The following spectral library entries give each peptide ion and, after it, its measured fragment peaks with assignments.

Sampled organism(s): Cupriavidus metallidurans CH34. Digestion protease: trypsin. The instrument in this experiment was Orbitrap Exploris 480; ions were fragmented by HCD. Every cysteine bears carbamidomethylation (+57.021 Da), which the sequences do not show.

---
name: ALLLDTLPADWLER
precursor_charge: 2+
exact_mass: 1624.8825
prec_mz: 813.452
msms:
  - peak_mz: 886.440
    int: 1000
    assignment: "y7"
  - peak_mz: 185.128
    int: 521
    assignment: "b2"
  - peak_mz: 642.384
    int: 428
  - peak_mz: 1215.597
    int: 404
    assignment: "y10"
  - peak_mz: 972.511
    int: 379
  - peak_mz: 175.119
    int: 348
    assignment: "y1"
  - peak_mz: 298.212
    int: 343
    assignment: "b3"
  - peak_mz: 432.246
    int: 329
  - peak_mz: 157.133
    int: 292
    assignment: "a2"
  - peak_mz: 603.324
    int: 283
    assignment: "y4"
  - peak_mz: 1287.668
    int: 276
  - peak_mz: 1100.575
    int: 274
    assignment: "y9"
  - peak_mz: 871.451
    int: 269
  - peak_mz: 529.353
    int: 240
  - peak_mz: 1328.681
    int: 218
    assignment: "y11"
  - peak_mz: 199.180
    int: 218
  - peak_mz: 458.311
    int: 213
  - peak_mz: 227.175
    int: 205
  - peak_mz: 317.218
    int: 200
  - peak_mz: 660.390
    int: 184
  - peak_mz: 274.122
    int: 184
  - peak_mz: 999.520
    int: 173
    assignment: "y8"
  - peak_mz: 245.128
    int: 169
  - peak_mz: 171.113
    int: 168
  - peak_mz: 1043.553
    int: 161
  - peak_mz: 186.087
    int: 154
  - peak_mz: 775.410
    int: 153
  - peak_mz: 1041.558
    int: 150
  - peak_mz: 316.165
    int: 145
  - peak_mz: 890.435
    int: 144
  - peak_mz: 212.103
    int: 140
  - peak_mz: 228.098
    int: 136
  - peak_mz: 246.108
    int: 131
  - peak_mz: 183.149
    int: 130
  - peak_mz: 387.206
    int: 128
  - peak_mz: 217.134
    int: 126
  - peak_mz: 1076.497
    int: 124
  - peak_mz: 229.097
    int: 110
  - peak_mz: 961.468
    int: 107
  - peak_mz: 326.147
    int: 102
  - peak_mz: 159.076
    int: 100
  - peak_mz: 496.280
    int: 94
  - peak_mz: 268.164
    int: 89
  - peak_mz: 342.201
    int: 85
    assignment: "internal LLD"
  - peak_mz: 312.156
    int: 83
    assignment: "internal LDT-H2O"
  - peak_mz: 197.129
    int: 83
  - peak_mz: 257.160
    int: 77
  - peak_mz: 383.194
    int: 72
  - peak_mz: 285.156
    int: 72
  - peak_mz: 330.167
    int: 71
    assignment: "internal LDT"
  - peak_mz: 215.139
    int: 69
  - peak_mz: 806.380
    int: 69
  - peak_mz: 341.182
    int: 69
  - peak_mz: 661.385
    int: 68
  - peak_mz: 211.144
    int: 68
  - peak_mz: 486.760
    int: 68
  - peak_mz: 169.097
    int: 68
  - peak_mz: 442.229
    int: 68
  - peak_mz: 805.380
    int: 66
  - peak_mz: 187.144
    int: 65
  - peak_mz: 370.173
    int: 65
  - peak_mz: 387.272
    int: 65
  - peak_mz: 253.191
    int: 64
  - peak_mz: 228.134
    int: 64
  - peak_mz: 483.255
    int: 64
  - peak_mz: 824.393
    int: 64
  - peak_mz: 256.165
    int: 63
  - peak_mz: 627.370
    int: 62
    assignment: "b6"
  - peak_mz: 187.072
    int: 61
  - peak_mz: 1197.578
    int: 60
    assignment: "y10-H2O"
  - peak_mz: 1223.575
    int: 60
  - peak_mz: 274.187
    int: 60
  - peak_mz: 808.403
    int: 60
  - peak_mz: 425.233
    int: 60
  - peak_mz: 381.249
    int: 60
  - peak_mz: 922.460
    int: 59
  - peak_mz: 514.285
    int: 58
  - peak_mz: 413.227
    int: 57
  - peak_mz: 185.165
    int: 56
  - peak_mz: 905.441
    int: 56
  - peak_mz: 263.102
    int: 55
  - peak_mz: 242.150
    int: 55
  - peak_mz: 869.427
    int: 55
  - peak_mz: 1441.776
    int: 55
    assignment: "y12"
  - peak_mz: 609.357
    int: 53
    assignment: "b6-H2O"
  - peak_mz: 254.149
    int: 52
  - peak_mz: 458.240
    int: 52
  - peak_mz: 443.241
    int: 52
  - peak_mz: 718.353
    int: 51
    assignment: "y5"
  - peak_mz: 904.440
    int: 50
  - peak_mz: 725.352
    int: 50
  - peak_mz: 695.314
    int: 50
  - peak_mz: 401.203
    int: 48
  - peak_mz: 624.363
    int: 48
  - peak_mz: 325.189
    int: 48
  - peak_mz: 469.273
    int: 48
  - peak_mz: 277.155
    int: 48
  - peak_mz: 286.176
    int: 48
  - peak_mz: 200.104
    int: 48
  - peak_mz: 284.124
    int: 46
    assignment: "internal PAD"
Posterior probability: 99%

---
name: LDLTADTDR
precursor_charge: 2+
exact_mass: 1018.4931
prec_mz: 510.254
msms:
  - peak_mz: 244.165
    int: 1000
  - peak_mz: 678.305
    int: 886
    assignment: "y6"
  - peak_mz: 175.119
    int: 618
    assignment: "y1"
  - peak_mz: 577.256
    int: 618
    assignment: "y5"
  - peak_mz: 129.102
    int: 598
  - peak_mz: 391.193
    int: 542
    assignment: "y3"
  - peak_mz: 229.117
    int: 510
    assignment: "b2"
  - peak_mz: 201.123
    int: 489
    assignment: "a2"
  - peak_mz: 791.394
    int: 464
    assignment: "y7"
  - peak_mz: 110.071
    int: 460
  - peak_mz: 159.092
    int: 436
  - peak_mz: 147.113
    int: 406
  - peak_mz: 906.418
    int: 389
    assignment: "y8"
  - peak_mz: 324.145
    int: 341
  - peak_mz: 417.201
    int: 298
  - peak_mz: 632.340
    int: 282
  - peak_mz: 251.150
    int: 271
  - peak_mz: 506.221
    int: 255
    assignment: "y4"
  - peak_mz: 226.156
    int: 234
  - peak_mz: 136.076
    int: 220
  - peak_mz: 173.129
    int: 217
  - peak_mz: 224.118
    int: 212
  - peak_mz: 183.113
    int: 207
  - peak_mz: 307.120
    int: 184
  - peak_mz: 385.204
    int: 165
  - peak_mz: 696.334
    int: 162
  - peak_mz: 166.062
    int: 151
  - peak_mz: 346.223
    int: 147
  - peak_mz: 130.086
    int: 133
  - peak_mz: 769.397
    int: 133
  - peak_mz: 501.728
    int: 133
  - peak_mz: 159.077
    int: 127
  - peak_mz: 223.155
    int: 123
  - peak_mz: 158.093
    int: 117
    assignment: "y1-NH3"
  - peak_mz: 152.057
    int: 116
  - peak_mz: 215.138
    int: 112
  - peak_mz: 526.241
    int: 112
  - peak_mz: 120.080
    int: 109
  - peak_mz: 519.198
    int: 109
  - peak_mz: 170.061
    int: 107
  - peak_mz: 155.081
    int: 106
  - peak_mz: 921.441
    int: 100
  - peak_mz: 695.304
    int: 100
  - peak_mz: 364.235
    int: 96
  - peak_mz: 776.319
    int: 94
  - peak_mz: 209.104
    int: 87
  - peak_mz: 219.079
    int: 87
  - peak_mz: 684.944
    int: 85
  - peak_mz: 296.151
    int: 84
  - peak_mz: 691.316
    int: 82
  - peak_mz: 195.089
    int: 81
  - peak_mz: 312.152
    int: 81
  - peak_mz: 288.243
    int: 80
  - peak_mz: 319.169
    int: 75
  - peak_mz: 117.076
    int: 68
Posterior probability: 99%

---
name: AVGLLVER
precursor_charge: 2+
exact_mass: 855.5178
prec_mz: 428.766
msms:
  - peak_mz: 143.118
    int: 1000
    assignment: "a2"
  - peak_mz: 686.418
    int: 890
    assignment: "y6"
  - peak_mz: 516.314
    int: 364
    assignment: "y4"
  - peak_mz: 175.119
    int: 355
    assignment: "y1"
  - peak_mz: 120.081
    int: 354
  - peak_mz: 129.102
    int: 294
    assignment: "internal VG-CO"
  - peak_mz: 171.113
    int: 271
    assignment: "b2"
  - peak_mz: 147.112
    int: 193
  - peak_mz: 403.229
    int: 166
    assignment: "y3"
  - peak_mz: 228.134
    int: 144
    assignment: "b3"
  - peak_mz: 213.087
    int: 139
  - peak_mz: 240.133
    int: 134
  - peak_mz: 101.071
    int: 134
  - peak_mz: 110.071
    int: 111
  - peak_mz: 284.197
    int: 105
    assignment: "internal GLL"
  - peak_mz: 271.140
    int: 100
  - peak_mz: 130.086
    int: 99
  - peak_mz: 136.076
    int: 98
  - peak_mz: 504.277
    int: 97
  - peak_mz: 200.103
    int: 91
  - peak_mz: 201.123
    int: 89
    assignment: "internal VE-CO"
  - peak_mz: 197.128
    int: 85
  - peak_mz: 258.142
    int: 82
  - peak_mz: 615.381
    int: 75
  - peak_mz: 102.055
    int: 75
    assignment: "E immonium"
  - peak_mz: 173.128
    int: 72
  - peak_mz: 629.401
    int: 70
    assignment: "y5"
  - peak_mz: 341.181
    int: 57
  - peak_mz: 304.163
    int: 57
    assignment: "y2"
  - peak_mz: 185.092
    int: 53
  - peak_mz: 246.181
    int: 53
  - peak_mz: 185.165
    int: 53
    assignment: "internal LV-CO"
  - peak_mz: 730.406
    int: 53
  - peak_mz: 199.181
    int: 52
  - peak_mz: 339.201
    int: 51
  - peak_mz: 157.097
    int: 50
    assignment: "internal VG"
  - peak_mz: 173.092
    int: 50
  - peak_mz: 299.171
    int: 50
  - peak_mz: 440.251
    int: 49
  - peak_mz: 158.093
    int: 49
    assignment: "y1-NH3"
  - peak_mz: 311.208
    int: 49
  - peak_mz: 112.087
    int: 49
    assignment: "R-NH3 immonium"
  - peak_mz: 141.102
    int: 48
  - peak_mz: 317.219
    int: 47
  - peak_mz: 386.204
    int: 47
    assignment: "y3-NH3"
  - peak_mz: 129.066
    int: 46
  - peak_mz: 159.077
    int: 46
  - peak_mz: 400.197
    int: 45
  - peak_mz: 398.241
    int: 45
  - peak_mz: 287.134
    int: 43
    assignment: "y2-NH3"
  - peak_mz: 155.117
    int: 42
  - peak_mz: 490.223
    int: 42
  - peak_mz: 323.172
    int: 37
  - peak_mz: 289.163
    int: 37
  - peak_mz: 591.273
    int: 37
  - peak_mz: 418.209
    int: 36
  - peak_mz: 215.140
    int: 36
  - peak_mz: 312.152
    int: 35
  - peak_mz: 645.347
    int: 35
  - peak_mz: 827.460
    int: 35
  - peak_mz: 284.162
    int: 35
  - peak_mz: 155.082
    int: 33
  - peak_mz: 183.113
    int: 33
  - peak_mz: 231.115
    int: 33
  - peak_mz: 157.134
    int: 32
  - peak_mz: 785.480
    int: 32
    assignment: "y7"
  - peak_mz: 115.087
    int: 32
  - peak_mz: 212.140
    int: 32
  - peak_mz: 333.182
    int: 31
  - peak_mz: 290.146
    int: 31
  - peak_mz: 169.097
    int: 31
  - peak_mz: 742.399
    int: 30
  - peak_mz: 327.096
    int: 30
  - peak_mz: 359.193
    int: 30
  - peak_mz: 116.071
    int: 29
  - peak_mz: 414.237
    int: 29
  - peak_mz: 213.161
    int: 29
    assignment: "internal LV"
  - peak_mz: 182.093
    int: 28
  - peak_mz: 282.147
    int: 28
  - peak_mz: 285.195
    int: 27
  - peak_mz: 445.279
    int: 27
  - peak_mz: 159.092
    int: 27
  - peak_mz: 258.113
    int: 27
  - peak_mz: 272.137
    int: 27
  - peak_mz: 370.210
    int: 26
  - peak_mz: 301.150
    int: 26
  - peak_mz: 201.087
    int: 25
  - peak_mz: 587.318
    int: 25
  - peak_mz: 294.148
    int: 25
  - peak_mz: 186.124
    int: 25
  - peak_mz: 669.392
    int: 24
    assignment: "y6-NH3"
  - peak_mz: 328.091
    int: 23
  - peak_mz: 422.246
    int: 23
  - peak_mz: 230.114
    int: 22
  - peak_mz: 187.071
    int: 22
  - peak_mz: 169.134
    int: 22
  - peak_mz: 212.103
    int: 22
  - peak_mz: 371.706
    int: 21
  - peak_mz: 229.116
    int: 21
    assignment: "internal VE"
  - peak_mz: 187.108
    int: 21
Posterior probability: 99%

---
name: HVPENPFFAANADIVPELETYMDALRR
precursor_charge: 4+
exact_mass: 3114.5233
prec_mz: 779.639
msms:
  - peak_mz: 577.272
    int: 1000
    assignment: "b5"
  - peak_mz: 747.374
    int: 700
    assignment: "y12++"
  - peak_mz: 337.666
    int: 365
    assignment: "b6++"
  - peak_mz: 821.392
    int: 359
    assignment: "b7"
  - peak_mz: 910.965
    int: 338
    assignment: "y15++"
  - peak_mz: 853.451
    int: 331
    assignment: "y14++"
  - peak_mz: 237.134
    int: 311
    assignment: "b2"
  - peak_mz: 796.908
    int: 276
    assignment: "y13++"
  - peak_mz: 341.145
    int: 269
    assignment: "internal PEN"
  - peak_mz: 515.341
    int: 265
    assignment: "y4"
  - peak_mz: 1039.512
    int: 244
  - peak_mz: 1003.504
    int: 243
    assignment: "y17++"
  - peak_mz: 411.200
    int: 240
    assignment: "b7++"
  - peak_mz: 946.481
    int: 222
    assignment: "y16++"
  - peak_mz: 1039.025
    int: 211
    assignment: "y18++"
  - peak_mz: 397.204
    int: 175
  - peak_mz: 1074.549
    int: 174
    assignment: "y19++"
  - peak_mz: 217.134
    int: 162
    assignment: "internal PF-CO"
  - peak_mz: 1476.721
    int: 161
    assignment: "y12-NH3"
  - peak_mz: 1493.739
    int: 158
    assignment: "y12"
  - peak_mz: 1148.078
    int: 146
    assignment: "y20++"
  - peak_mz: 484.734
    int: 129
    assignment: "b8++"
  - peak_mz: 227.102
    int: 120
    assignment: "internal PE"
  - peak_mz: 968.462
    int: 116
    assignment: "b8"
  - peak_mz: 634.325
    int: 99
    assignment: "y10++"
  - peak_mz: 301.114
    int: 97
    assignment: "internal NAD"
  - peak_mz: 463.232
    int: 94
    assignment: "b4"
  - peak_mz: 520.253
    int: 88
    assignment: "b9++"
  - peak_mz: 1040.500
    int: 86
  - peak_mz: 289.140
    int: 84
    assignment: "b5++"
  - peak_mz: 388.691
    int: 81
  - peak_mz: 1066.034
    int: 74
    assignment: "y19-NH3++"
  - peak_mz: 513.262
    int: 67
    assignment: "y8++"
  - peak_mz: 219.113
    int: 66
    assignment: "internal FA"
  - peak_mz: 1139.566
    int: 64
    assignment: "y20-NH3++"
  - peak_mz: 585.265
    int: 63
    assignment: "internal PENPF"
  - peak_mz: 1030.511
    int: 62
    assignment: "y18-NH3++"
  - peak_mz: 245.129
    int: 61
    assignment: "internal PF"
  - peak_mz: 229.117
    int: 59
    assignment: "internal DI"
  - peak_mz: 1319.627
    int: 58
  - peak_mz: 372.152
    int: 56
    assignment: "internal ANAD"
  - peak_mz: 738.858
    int: 55
    assignment: "y12-NH3++"
  - peak_mz: 743.404
    int: 54
    assignment: "y6-H2O"
  - peak_mz: 257.124
    int: 53
    assignment: "internal AAN"
  - peak_mz: 557.271
    int: 53
  - peak_mz: 469.229
    int: 52
    assignment: "internal PELE"
  - peak_mz: 1337.626
    int: 51
  - peak_mz: 994.992
    int: 50
    assignment: "y17-NH3++"
  - peak_mz: 1009.001
    int: 49
  - peak_mz: 300.154
    int: 48
    assignment: "internal ADI"
  - peak_mz: 1110.523
    int: 48
  - peak_mz: 739.371
    int: 48
  - peak_mz: 1009.487
    int: 47
  - peak_mz: 414.193
    int: 47
  - peak_mz: 1475.726
    int: 44
    assignment: "y12-H2O"
  - peak_mz: 979.408
    int: 44
  - peak_mz: 1144.629
    int: 42
  - peak_mz: 1025.513
    int: 42
    assignment: "y8"
  - peak_mz: 1137.538
    int: 42
    assignment: "y9-NH3"
  - peak_mz: 1059.489
    int: 41
  - peak_mz: 340.186
    int: 40
    assignment: "internal PEL"
  - peak_mz: 392.196
    int: 40
    assignment: "internal PFF"
  - peak_mz: 323.670
    int: 38
  - peak_mz: 699.360
    int: 38
  - peak_mz: 672.367
    int: 37
  - peak_mz: 1434.708
    int: 37
  - peak_mz: 744.393
    int: 35
  - peak_mz: 732.339
    int: 35
    assignment: "internal PENPFF"
  - peak_mz: 803.380
    int: 34
    assignment: "b7-H2O"
  - peak_mz: 443.191
    int: 34
  - peak_mz: 951.471
    int: 34
  - peak_mz: 355.124
    int: 33
  - peak_mz: 568.244
    int: 33
  - peak_mz: 804.373
    int: 32
    assignment: "b7-NH3"
  - peak_mz: 549.276
    int: 32
    assignment: "a5"
  - peak_mz: 1410.647
    int: 32
    assignment: "b13"
  - peak_mz: 971.512
    int: 31
  - peak_mz: 1044.513
    int: 31
  - peak_mz: 1008.493
    int: 30
    assignment: "y8-NH3"
  - peak_mz: 842.464
    int: 30
  - peak_mz: 986.488
    int: 30
  - peak_mz: 1250.604
    int: 29
  - peak_mz: 793.399
    int: 29
    assignment: "a7"
  - peak_mz: 442.278
    int: 29
  - peak_mz: 1111.541
    int: 28
  - peak_mz: 556.277
    int: 28
  - peak_mz: 738.372
    int: 27
    assignment: "y12-H2O++"
  - peak_mz: 704.338
    int: 27
  - peak_mz: 940.457
    int: 26
  - peak_mz: 1222.114
    int: 26
  - peak_mz: 902.453
    int: 25
    assignment: "y15-NH3++"
  - peak_mz: 1032.004
    int: 25
  - peak_mz: 438.194
    int: 25
  - peak_mz: 719.356
    int: 25
  - peak_mz: 900.515
    int: 24
  - peak_mz: 869.392
    int: 24
  - peak_mz: 698.851
    int: 24
    assignment: "y11++"
  - peak_mz: 788.405
    int: 23
  - peak_mz: 747.545
    int: 23
  - peak_mz: 315.158
    int: 23
Posterior probability: 99%

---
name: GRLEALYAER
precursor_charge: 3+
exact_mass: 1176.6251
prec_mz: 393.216
msms:
  - peak_mz: 136.076
    int: 1000
    assignment: "Y immonium"
  - peak_mz: 538.260
    int: 524
    assignment: "y4"
  - peak_mz: 527.293
    int: 523
    assignment: "b5"
  - peak_mz: 375.198
    int: 481
    assignment: "y3"
  - peak_mz: 175.119
    int: 480
    assignment: "y1"
  - peak_mz: 456.257
    int: 451
    assignment: "b4"
  - peak_mz: 499.295
    int: 264
    assignment: "a5"
  - peak_mz: 129.102
    int: 251
  - peak_mz: 612.382
    int: 218
    assignment: "a6"
  - peak_mz: 640.380
    int: 215
    assignment: "b6"
  - peak_mz: 157.134
    int: 130
    assignment: "internal AL-CO"
  - peak_mz: 207.113
    int: 127
    assignment: "internal YA-CO"
  - peak_mz: 147.112
    int: 116
  - peak_mz: 170.061
    int: 101
  - peak_mz: 158.092
    int: 96
    assignment: "y1-NH3"
  - peak_mz: 130.065
    int: 95
  - peak_mz: 304.163
    int: 95
    assignment: "y2"
  - peak_mz: 173.128
    int: 89
  - peak_mz: 159.092
    int: 75
  - peak_mz: 130.086
    int: 69
  - peak_mz: 428.265
    int: 67
    assignment: "a4"
  - peak_mz: 183.149
    int: 61
  - peak_mz: 358.170
    int: 59
    assignment: "y3-NH3"
  - peak_mz: 651.343
    int: 59
    assignment: "y5"
  - peak_mz: 155.082
    int: 58
  - peak_mz: 600.334
    int: 58
  - peak_mz: 444.282
    int: 56
  - peak_mz: 287.134
    int: 55
    assignment: "y2-NH3"
  - peak_mz: 235.107
    int: 54
    assignment: "internal YA"
  - peak_mz: 550.334
    int: 54
  - peak_mz: 173.092
    int: 50
    assignment: "internal EA-CO"
  - peak_mz: 340.163
    int: 50
  - peak_mz: 214.130
    int: 50
    assignment: "b2"
  - peak_mz: 185.092
    int: 46
  - peak_mz: 521.237
    int: 46
    assignment: "y4-NH3"
  - peak_mz: 527.387
    int: 44
  - peak_mz: 315.204
    int: 43
  - peak_mz: 171.113
    int: 43
  - peak_mz: 226.118
    int: 40
  - peak_mz: 399.169
    int: 38
  - peak_mz: 147.044
    int: 36
  - peak_mz: 127.087
    int: 35
  - peak_mz: 687.402
    int: 35
  - peak_mz: 298.180
    int: 35
  - peak_mz: 141.102
    int: 35
  - peak_mz: 538.354
    int: 35
  - peak_mz: 269.124
    int: 34
  - peak_mz: 431.232
    int: 34
  - peak_mz: 201.123
    int: 33
  - peak_mz: 269.633
    int: 33
    assignment: "y4++"
  - peak_mz: 288.203
    int: 33
  - peak_mz: 201.088
    int: 32
    assignment: "internal EA"
  - peak_mz: 534.271
    int: 32
  - peak_mz: 275.174
    int: 31
  - peak_mz: 197.104
    int: 31
    assignment: "b2-NH3"
  - peak_mz: 293.149
    int: 31
  - peak_mz: 775.439
    int: 31
  - peak_mz: 501.276
    int: 31
  - peak_mz: 143.118
    int: 30
  - peak_mz: 290.146
    int: 30
  - peak_mz: 218.150
    int: 30
  - peak_mz: 329.190
    int: 30
  - peak_mz: 524.315
    int: 30
  - peak_mz: 509.284
    int: 29
    assignment: "b5-H2O"
  - peak_mz: 234.147
    int: 29
  - peak_mz: 185.631
    int: 28
  - peak_mz: 250.156
    int: 26
  - peak_mz: 748.380
    int: 26
  - peak_mz: 384.212
    int: 26
  - peak_mz: 258.145
    int: 26
  - peak_mz: 131.116
    int: 26
  - peak_mz: 209.093
    int: 26
  - peak_mz: 451.269
    int: 25
  - peak_mz: 132.081
    int: 25
  - peak_mz: 418.206
    int: 25
  - peak_mz: 482.264
    int: 24
  - peak_mz: 187.071
    int: 24
  - peak_mz: 244.129
    int: 24
  - peak_mz: 287.173
    int: 24
  - peak_mz: 383.736
    int: 23
  - peak_mz: 185.128
    int: 23
    assignment: "internal AL"
  - peak_mz: 1033.302
    int: 23
  - peak_mz: 442.265
    int: 22
  - peak_mz: 318.152
    int: 22
  - peak_mz: 142.278
    int: 20
  - peak_mz: 127.312
    int: 20
Posterior probability: 99%